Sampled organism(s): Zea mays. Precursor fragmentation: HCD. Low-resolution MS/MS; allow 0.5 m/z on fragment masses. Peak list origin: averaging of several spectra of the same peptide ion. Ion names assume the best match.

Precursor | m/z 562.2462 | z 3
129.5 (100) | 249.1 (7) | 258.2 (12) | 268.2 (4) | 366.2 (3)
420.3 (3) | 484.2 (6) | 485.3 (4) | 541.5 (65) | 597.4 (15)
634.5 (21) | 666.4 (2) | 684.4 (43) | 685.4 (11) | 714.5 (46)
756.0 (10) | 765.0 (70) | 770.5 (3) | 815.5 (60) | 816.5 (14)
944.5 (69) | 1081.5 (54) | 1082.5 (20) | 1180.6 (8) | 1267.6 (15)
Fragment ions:
m/z 597.4: y_4
m/z 684.4: y_5
m/z 815.5: y_6
m/z 944.5: y_7
m/z 1081.5: y_8
m/z 541.5: y_8++
m/z 1180.6: y_9
m/z 1267.6: y_10
m/z 634.5: y_10++
m/z 714.5: y_11++
m/z 765.0: y_12++
m/z 258.2: b_3
m/z 756.0: b_13++
m/z 666.4: y_5-H2O
m/z 685.4: y_5 iso1
m/z 816.5: y_6 iso1
m/z 1082.5: y_8 iso1
Best hit: GVTC[Carbamidomethyl]SVHEMSMYQR (confidence 99%)
Modified residues: carbamidomethylation on C4; Elemental formula: C68H109N21O23S3; Cleavages seen: 10 of 13